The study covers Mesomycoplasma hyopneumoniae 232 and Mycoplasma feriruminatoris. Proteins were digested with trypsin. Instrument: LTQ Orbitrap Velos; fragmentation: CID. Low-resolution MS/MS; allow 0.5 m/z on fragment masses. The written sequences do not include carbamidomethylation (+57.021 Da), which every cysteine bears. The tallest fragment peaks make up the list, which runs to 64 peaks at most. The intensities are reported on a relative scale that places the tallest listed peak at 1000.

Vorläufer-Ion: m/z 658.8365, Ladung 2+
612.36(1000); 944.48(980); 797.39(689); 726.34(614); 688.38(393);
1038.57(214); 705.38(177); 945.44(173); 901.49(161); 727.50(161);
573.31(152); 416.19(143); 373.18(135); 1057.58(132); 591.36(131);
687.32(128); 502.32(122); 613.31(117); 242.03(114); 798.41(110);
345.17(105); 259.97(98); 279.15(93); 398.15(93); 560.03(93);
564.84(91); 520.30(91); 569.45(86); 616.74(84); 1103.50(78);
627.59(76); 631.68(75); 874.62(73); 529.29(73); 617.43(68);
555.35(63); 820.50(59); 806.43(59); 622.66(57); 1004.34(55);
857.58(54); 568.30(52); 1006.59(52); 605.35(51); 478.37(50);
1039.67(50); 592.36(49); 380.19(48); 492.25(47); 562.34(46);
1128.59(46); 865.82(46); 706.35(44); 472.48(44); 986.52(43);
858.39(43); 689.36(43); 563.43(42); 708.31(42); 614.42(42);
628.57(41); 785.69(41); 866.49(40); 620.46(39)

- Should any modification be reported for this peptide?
  None to report.

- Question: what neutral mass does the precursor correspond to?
  1315.658 Da. Working: subtract the proton mass 1.00728 from the m/z, then multiply by 2.

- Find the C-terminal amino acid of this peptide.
  Y, that is, tyrosine.

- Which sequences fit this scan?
  1. TSAIFANPVHPY, near certain

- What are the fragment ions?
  {"b(3)-H2O": 242.03, "y(2)": 279.15, "a(4)": 345.17, "b(4)": 373.18, "y(3)-H2O": 398.15, "y(3)": 416.19, "a(5)": 492.25, "b(5)-H2O": 502.32, "b(5)": 520.30, "y(9)²⁺": 529.29, "y(10)²⁺": 564.84, "b(6)-H2O": 573.31, "b(6)": 591.36, "b(6) isotope": 592.36, "y(5)": 612.36, "y(5) isotope": 613.31, "b(7)-H2O": 687.32, "b(7)-NH3": 688.38, "b(7)-NH3 isotope": 689.36, "b(7)": 705.38, "b(7) isotope": 706.35, "y(6)": 726.34, "y(6) isotope": 727.50, "y(7)": 797.39, "y(7) isotope": 798.41, "b(9)": 901.49, "y(8)": 944.48, "y(8) isotope": 945.44, "b(10)": 1038.57, "b(10) isotope": 1039.67, "y(9)": 1057.58, "y(10)": 1128.59}

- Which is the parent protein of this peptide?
  Oligopeptide transport system permease protein (oppF, Q600F7, Mesomycoplasma hyopneumoniae), residues 701 to 712.

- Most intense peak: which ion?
  m/z 612.36: y(5), the last 5 residues (PVHPY), charge 1+.